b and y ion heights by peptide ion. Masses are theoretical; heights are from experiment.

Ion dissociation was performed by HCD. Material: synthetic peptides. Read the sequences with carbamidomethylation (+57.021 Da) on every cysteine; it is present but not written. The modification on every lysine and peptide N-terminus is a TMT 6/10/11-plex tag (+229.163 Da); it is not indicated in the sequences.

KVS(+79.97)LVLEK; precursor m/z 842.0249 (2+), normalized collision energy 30
mz[376.276]=999 <y1>
mz[505.318]=400 <y2>
mz[587.428]=739 <b1>
mz[618.402]=579 <y3>
mz[686.497]=380 <b2>
mz[717.471]=180 <y4>
mz[830.555]=639 <y5>
mz[997.553]=110 <y6>
mz[1065.647]=160 <b5>
mz[1096.622]=60 <y7>
mz[1178.731]=90 <b6>
mz[1307.774]=120 <b7>

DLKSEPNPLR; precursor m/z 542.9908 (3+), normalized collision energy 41
mz[175.119]=420 <y1>
mz[345.197]=190 <b1>
mz[385.256]=100 <y3>
mz[408.273]=110 <b3²⁺>
mz[451.789]=120 <b4²⁺>
mz[458.281]=60 <b2>
mz[499.299]=20 <y4>
mz[516.310]=649 <b5²⁺>
mz[564.837]=100 <b6²⁺>
mz[585.346]=40 <y8²⁺>
mz[596.352]=500 <y5>
mz[621.858]=999 <b7²⁺>
mz[641.888]=250 <y9²⁺>
mz[670.385]=50 <b8²⁺>
mz[725.394]=30 <y6>
mz[726.927]=120 <b9²⁺>
mz[812.426]=100 <y7>
mz[1031.614]=30 <b5>
mz[1128.667]=30 <b6>
mz[1242.709]=30 <b7>

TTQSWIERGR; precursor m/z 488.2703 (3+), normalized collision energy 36
mz[175.119]=333 <y1>
mz[194.624]=586 <y3²⁺>
mz[232.140]=280 <y2>
mz[259.146]=67 <y4²⁺>
mz[315.688]=107 <y5²⁺>
mz[331.218]=186 <b1>
mz[388.242]=173 <y3>
mz[408.727]=133 <y6²⁺>
mz[432.266]=373 <b2>
mz[452.243]=120 <y7²⁺>
mz[516.273]=120 <y8²⁺>
mz[517.284]=173 <y4>
mz[560.324]=613 <b3>
mz[566.797]=280 <y9²⁺>
mz[616.335]=93 <b8²⁺>
mz[644.846]=253 <b9²⁺>
mz[647.356]=999 <b4>
mz[816.448]=133 <y6>
mz[833.435]=280 <b5>
mz[903.480]=67 <y7>
mz[946.520]=53 <b6>
mz[1031.538]=27 <y8>
mz[1075.562]=93 <b7>
mz[1132.586]=27 <y9>

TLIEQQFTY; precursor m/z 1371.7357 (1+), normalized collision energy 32
mz[283.129]=20 <y2>
mz[331.218]=360 <b1>
mz[444.302]=879 <b2>
mz[557.386]=819 <b3>
mz[686.429]=999 <b4>
mz[814.487]=769 <b5>
mz[942.546]=839 <b6>
mz[1089.614]=350 <b7>
mz[1190.662]=160 <b8>

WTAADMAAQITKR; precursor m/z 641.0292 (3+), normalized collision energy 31
mz[175.119]=333 <y1>
mz[416.250]=166 <b1>
mz[574.345]=999 <y8²⁺>
mz[702.895]=166 <y11²⁺>
mz[753.419]=500 <y12²⁺>
mz[774.398]=500 <b5>
mz[873.984]=166 <b12²⁺>

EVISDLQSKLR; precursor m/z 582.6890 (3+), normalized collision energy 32
mz[175.119]=100 <y1>
mz[288.203]=10 <y2>
mz[359.213]=80 <b1>
mz[366.750]=10 <y4²⁺>
mz[430.779]=10 <y5²⁺>
mz[458.281]=80 <b2>
mz[487.321]=999 <y6²⁺>
mz[571.365]=80 <b3>
mz[588.351]=30 <y8²⁺>
mz[644.893]=40 <y9²⁺>
mz[658.397]=20 <b4>
mz[694.427]=60 <y10²⁺>
mz[729.932]=60 <b9²⁺>
mz[732.493]=20 <y4>
mz[773.424]=549 <b5>
mz[786.474]=80 <b10²⁺>
mz[860.552]=10 <y5>
mz[886.508]=40 <b6>
mz[1175.695]=10 <y8>

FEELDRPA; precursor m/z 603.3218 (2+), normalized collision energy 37
mz[187.108]=739 <y2>
mz[343.209]=809 <y3>
mz[377.239]=200 <b1>
mz[458.236]=50 <y4>
mz[506.281]=310 <b2>
mz[510.272]=999 <b6²⁺>
mz[571.320]=200 <y5>
mz[635.324]=549 <b3>
mz[700.362]=220 <y6>
mz[748.408]=200 <b4>
mz[829.405]=180 <y7>
mz[863.435]=759 <b5>